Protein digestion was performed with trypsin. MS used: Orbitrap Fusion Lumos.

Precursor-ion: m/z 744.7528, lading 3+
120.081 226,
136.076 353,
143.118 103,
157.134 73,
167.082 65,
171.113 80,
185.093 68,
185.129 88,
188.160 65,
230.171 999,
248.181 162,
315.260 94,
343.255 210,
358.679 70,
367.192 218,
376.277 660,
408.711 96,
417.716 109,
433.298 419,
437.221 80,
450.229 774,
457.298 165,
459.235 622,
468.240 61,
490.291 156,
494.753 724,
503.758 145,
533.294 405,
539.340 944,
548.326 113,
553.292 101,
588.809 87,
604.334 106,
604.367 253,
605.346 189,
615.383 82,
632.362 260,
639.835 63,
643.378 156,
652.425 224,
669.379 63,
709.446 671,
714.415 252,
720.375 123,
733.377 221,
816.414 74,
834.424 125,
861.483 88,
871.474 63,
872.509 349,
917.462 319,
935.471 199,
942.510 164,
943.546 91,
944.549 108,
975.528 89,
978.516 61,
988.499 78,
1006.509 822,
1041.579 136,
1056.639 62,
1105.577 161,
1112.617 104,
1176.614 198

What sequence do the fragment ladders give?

Precursor at m/z 744.7528 and 3+, hence neutral mass 2231.237 Da.

y ladder as read from the C-terminus, with water plus a proton (19.018) as the base:
y1 376.277: +357.259 = K(+229.16)
y2 539.340: +163.063 = Y
y3 652.425: +113.085 = L/I
y4 709.446: +57.021 = G
y5 872.509: +163.063 = Y
y6 943.546: +71.037 = A
y7 1056.639: +113.093 = L/I
Going from the last y ion to the whole peptide (MH+): 1175.60 = a gap, not read here

Take a proton (1.007) as the start and read the b series from the N-terminus:
b1 343.255: +342.248 = L/I with the terminal +229.16
b2 490.291: +147.036 = M(+15.99)
b3 604.334: +114.043 = N
b4 733.377: +129.043 = E
b5 834.424: +101.047 = T
b6 935.471: +101.047 = T
b7 1006.509: +71.038 = A
b8 1105.577: +99.068 = V
b9 1176.614: +71.037 = A

The matched peptide reads (+229.16)-LM(+15.99)NETTAVALAYGIYK(+229.16) and has a calculated mass of 2231.228 Da. The masses do not tell L from I, so that choice is not read from the ladders.

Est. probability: 0.99
Marked peaks: imm Y = 136.076; AV-CO internal = 143.118; AL-CO internal = 157.134; AV internal = 171.113; AL internal = 185.129; tag ion = 230.171; a1 = 315.260; b1 = 343.255; y1 = 376.277; b2 = 490.291; y2 = 539.340; b3 = 604.334; y3 = 652.425; b4-CH4SO = 669.379; y4 = 709.446; b4 = 733.377; b5-H2O = 816.414; b5 = 834.424; b6-CH4SO = 871.474; y5 = 872.509; b6-H2O = 917.462; b6 = 935.471; b7-CH4SO = 942.510; y6 = 943.546; y6 M+1 = 944.549; a7 = 978.516; b7-H2O = 988.499; b7 = 1006.509; b8-CH4SO = 1041.579; y7 = 1056.639; b8 = 1105.577; b9-CH4SO = 1112.617; b9 = 1176.614